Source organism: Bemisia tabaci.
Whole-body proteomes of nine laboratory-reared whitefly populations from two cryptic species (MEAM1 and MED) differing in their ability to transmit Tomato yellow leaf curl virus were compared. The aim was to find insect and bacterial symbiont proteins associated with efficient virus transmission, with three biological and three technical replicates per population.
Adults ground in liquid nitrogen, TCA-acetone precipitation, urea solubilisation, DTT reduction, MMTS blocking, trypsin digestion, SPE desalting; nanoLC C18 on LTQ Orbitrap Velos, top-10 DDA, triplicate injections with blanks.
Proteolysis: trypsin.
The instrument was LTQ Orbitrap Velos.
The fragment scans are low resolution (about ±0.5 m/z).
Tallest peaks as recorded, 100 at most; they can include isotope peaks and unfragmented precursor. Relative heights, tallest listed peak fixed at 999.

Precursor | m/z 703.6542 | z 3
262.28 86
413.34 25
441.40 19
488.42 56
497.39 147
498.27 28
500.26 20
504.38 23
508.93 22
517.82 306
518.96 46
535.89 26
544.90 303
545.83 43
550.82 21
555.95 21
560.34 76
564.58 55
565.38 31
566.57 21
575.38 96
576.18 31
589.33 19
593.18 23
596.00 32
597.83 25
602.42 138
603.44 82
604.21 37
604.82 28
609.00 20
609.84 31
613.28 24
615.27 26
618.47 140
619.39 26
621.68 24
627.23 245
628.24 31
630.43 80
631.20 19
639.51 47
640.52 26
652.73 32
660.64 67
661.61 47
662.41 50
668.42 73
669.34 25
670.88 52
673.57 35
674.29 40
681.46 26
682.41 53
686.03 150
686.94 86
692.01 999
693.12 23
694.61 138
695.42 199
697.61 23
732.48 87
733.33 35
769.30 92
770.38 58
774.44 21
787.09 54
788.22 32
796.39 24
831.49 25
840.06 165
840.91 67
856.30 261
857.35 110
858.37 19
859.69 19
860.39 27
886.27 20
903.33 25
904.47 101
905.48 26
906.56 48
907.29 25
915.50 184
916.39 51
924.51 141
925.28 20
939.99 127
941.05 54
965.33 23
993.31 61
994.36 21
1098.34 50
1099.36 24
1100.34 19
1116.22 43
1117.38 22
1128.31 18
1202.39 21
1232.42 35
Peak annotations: {"262.28": "y2", "497.39": "y8 2+", "517.82": "b5", "518.96": "b5 13C", "618.47": "b11-H2O 2+", "627.23": "b11 2+ or y16 3+", "668.42": "y11 2+", "682.41": "y5", "732.48": "y12 2+", "769.30": "y6", "770.38": "y6 13C", "774.44": "b7", "840.06": "y14 2+", "856.30": "y7", "857.35": "y7 13C", "903.33": "b8", "904.47": "y15 2+", "915.50": "b16-H2O 2+", "924.51": "b16 2+", "939.99": "y16 2+", "993.31": "y8", "994.36": "y8 13C"}
Shortlist:
- ETAESQKENVHSSYQESR, 99%
Mods: none
Precursor error: +0.1 ppm
Share of listed intensity explained: 36%
Organism: Bemisia tabaci
Order not shown by the fragments: E1-T2, N9-V10, Y14-E16, S17-R18